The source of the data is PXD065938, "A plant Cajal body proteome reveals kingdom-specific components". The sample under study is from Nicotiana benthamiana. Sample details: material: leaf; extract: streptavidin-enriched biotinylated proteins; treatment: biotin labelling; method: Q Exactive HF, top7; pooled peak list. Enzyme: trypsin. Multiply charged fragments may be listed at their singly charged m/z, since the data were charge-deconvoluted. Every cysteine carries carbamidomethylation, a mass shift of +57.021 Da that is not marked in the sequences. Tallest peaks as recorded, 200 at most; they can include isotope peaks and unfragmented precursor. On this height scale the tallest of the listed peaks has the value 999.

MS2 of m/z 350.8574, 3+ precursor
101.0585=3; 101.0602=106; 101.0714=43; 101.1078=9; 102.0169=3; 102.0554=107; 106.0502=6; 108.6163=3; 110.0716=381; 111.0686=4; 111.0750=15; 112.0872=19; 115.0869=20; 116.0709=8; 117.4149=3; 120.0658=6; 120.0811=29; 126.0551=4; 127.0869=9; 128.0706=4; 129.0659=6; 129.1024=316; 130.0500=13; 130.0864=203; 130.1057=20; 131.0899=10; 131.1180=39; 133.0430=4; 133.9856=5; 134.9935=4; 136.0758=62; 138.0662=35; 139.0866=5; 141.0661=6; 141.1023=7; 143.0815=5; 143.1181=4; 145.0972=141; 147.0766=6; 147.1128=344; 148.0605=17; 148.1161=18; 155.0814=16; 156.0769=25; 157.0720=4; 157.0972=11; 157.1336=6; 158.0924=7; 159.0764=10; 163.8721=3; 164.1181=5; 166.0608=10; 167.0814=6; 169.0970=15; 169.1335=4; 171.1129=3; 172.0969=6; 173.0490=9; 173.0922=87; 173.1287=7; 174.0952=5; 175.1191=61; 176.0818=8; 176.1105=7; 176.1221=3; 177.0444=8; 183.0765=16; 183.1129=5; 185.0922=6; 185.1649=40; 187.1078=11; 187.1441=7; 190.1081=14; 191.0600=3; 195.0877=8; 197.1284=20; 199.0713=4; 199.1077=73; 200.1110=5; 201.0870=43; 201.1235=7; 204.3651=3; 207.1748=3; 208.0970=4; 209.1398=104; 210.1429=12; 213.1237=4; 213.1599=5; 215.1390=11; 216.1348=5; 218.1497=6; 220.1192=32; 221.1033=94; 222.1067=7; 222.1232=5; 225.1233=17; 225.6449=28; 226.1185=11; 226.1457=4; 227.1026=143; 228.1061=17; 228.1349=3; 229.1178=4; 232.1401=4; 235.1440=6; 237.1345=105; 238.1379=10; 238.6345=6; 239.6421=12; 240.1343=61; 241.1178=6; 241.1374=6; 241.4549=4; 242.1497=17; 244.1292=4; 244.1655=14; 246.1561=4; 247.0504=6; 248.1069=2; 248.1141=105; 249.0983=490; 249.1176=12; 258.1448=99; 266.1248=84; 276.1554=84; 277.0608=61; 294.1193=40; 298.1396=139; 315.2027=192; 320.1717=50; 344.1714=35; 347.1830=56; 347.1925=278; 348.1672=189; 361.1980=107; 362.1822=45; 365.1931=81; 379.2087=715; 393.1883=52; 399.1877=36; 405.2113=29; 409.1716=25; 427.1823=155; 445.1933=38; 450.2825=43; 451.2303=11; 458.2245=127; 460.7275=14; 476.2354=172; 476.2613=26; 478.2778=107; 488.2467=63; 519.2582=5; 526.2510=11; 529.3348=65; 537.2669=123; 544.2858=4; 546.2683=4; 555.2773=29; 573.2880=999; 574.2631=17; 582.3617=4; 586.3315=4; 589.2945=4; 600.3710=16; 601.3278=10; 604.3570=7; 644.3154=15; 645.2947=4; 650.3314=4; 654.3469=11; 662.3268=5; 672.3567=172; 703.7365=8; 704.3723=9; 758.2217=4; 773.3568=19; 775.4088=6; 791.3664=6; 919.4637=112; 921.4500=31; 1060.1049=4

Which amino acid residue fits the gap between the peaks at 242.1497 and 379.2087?
Observed difference: 137.0590. Matching residue: histidine (H). Residue mass: 137.0589.

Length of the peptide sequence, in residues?
Number of residues: 9.

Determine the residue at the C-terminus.
It is lysine (K).

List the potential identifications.
LQHVPEAEK (prob. 99%)

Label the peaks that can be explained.
101.07 imm. Q | 101.11 imm. K | 102.06 imm. E | 110.07 imm. H | 111.08 imm. H iso1 | 129.10 y1-H2O | 130.09 y1-NH3 | 130.11 y1-H2O iso1 | 131.09 y1-NH3 iso1 | 147.11 y1 | 148.12 y1 iso1 | 169.13 internal VP-CO | 173.09 internal EA-CO | 174.10 internal EA-CO iso1 | 183.08 internal EA-H2O | 190.11 b3++ | 197.13 internal VP | 199.11 internal PE-CO | 200.11 internal PE-CO iso1 | 201.09 internal EA | 209.14 internal HV-CO | 210.14 internal HV-CO iso1 | 225.12 b2-NH3 | 227.10 internal PE | 228.11 internal PE iso1 | 237.13 internal HV | 238.14 internal HV iso1 | 239.64 b4++ | 242.15 b2 | 258.14 y2-H2O | 266.12 internal QH | 276.16 y2 | 298.14 internal PEA | 347.19 y3 | 361.20 b3-H2O | 362.18 b3-NH3 | 365.19 internal QHV | 379.21 b3 | 405.21 y7++ | 427.18 internal PEAE | 450.28 a4 | 458.22 y4-H2O | 460.73 y8-NH3++ | 476.24 y4 | 478.28 b4 | 555.28 y5-H2O | 573.29 y5 | 654.35 y6-H2O | 672.36 y6 | 704.37 b6 | 775.41 b7 | 919.46 y8-H2O

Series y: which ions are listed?
y1, y2, y3, y4, y5, y6 and y7.

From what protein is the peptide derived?
G3BP-like protein isoform X1 (LOC104218995, A0A1U7VNF7, Nicotiana sylvestris), residues 197 to 205 (other genes whose proteins hold it: 2).